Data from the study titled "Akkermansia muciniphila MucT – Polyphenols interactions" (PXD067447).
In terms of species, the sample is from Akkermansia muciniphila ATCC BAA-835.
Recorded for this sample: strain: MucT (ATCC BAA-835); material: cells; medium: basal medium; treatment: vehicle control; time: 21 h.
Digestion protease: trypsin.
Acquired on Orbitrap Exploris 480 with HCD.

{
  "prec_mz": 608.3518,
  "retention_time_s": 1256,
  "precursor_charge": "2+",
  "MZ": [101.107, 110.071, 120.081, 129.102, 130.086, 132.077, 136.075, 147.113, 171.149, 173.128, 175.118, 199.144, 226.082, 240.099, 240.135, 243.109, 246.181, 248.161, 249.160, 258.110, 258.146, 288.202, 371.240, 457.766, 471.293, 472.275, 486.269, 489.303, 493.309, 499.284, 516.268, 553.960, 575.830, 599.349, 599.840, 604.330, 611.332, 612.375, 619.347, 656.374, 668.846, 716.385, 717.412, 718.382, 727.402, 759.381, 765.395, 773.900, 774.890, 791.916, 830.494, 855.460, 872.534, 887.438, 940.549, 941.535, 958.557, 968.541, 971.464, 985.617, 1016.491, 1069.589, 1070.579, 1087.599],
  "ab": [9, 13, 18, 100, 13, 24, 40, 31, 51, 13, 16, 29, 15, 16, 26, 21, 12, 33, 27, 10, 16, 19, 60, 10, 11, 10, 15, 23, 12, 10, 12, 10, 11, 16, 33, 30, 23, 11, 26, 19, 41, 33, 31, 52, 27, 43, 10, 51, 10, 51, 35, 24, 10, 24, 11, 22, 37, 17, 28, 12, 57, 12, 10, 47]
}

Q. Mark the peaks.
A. y1 = 147.113; y2 = 248.161; y4 = 489.303; y5 = 604.330; y6 = 717.412; y7 = 830.494; y8 = 958.557; y9 = 1087.599; b2 = 258.146; b4 = 499.284; b5 = 612.375; b6 = 727.402; b7 = 855.460; b8 = 968.541; b9 = 1069.589; y1-H2O = 129.102; y1-NH3 = 130.086; y4-H2O = 471.293; y4-NH3 = 472.275; y8-H2O = 940.549; y8-NH3 = 941.535; y9-NH3 = 1070.579; b2-H2O = 240.135; a1 = 101.107; precursor-H2O(2+) = 599.349; precursor-NH3(2+) = 599.840

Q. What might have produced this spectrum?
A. KEQLIDQLTK
Chance of being right: 0.99
Likely interfering peptide: VVEQCGLDPVR, charge 2, m/z 607.81; its peaks: y1 = 175.118; b2 = 199.144; y3 = 371.240; y4 = 486.269; y6 = 656.374; y7 = 759.381; y8 = 887.438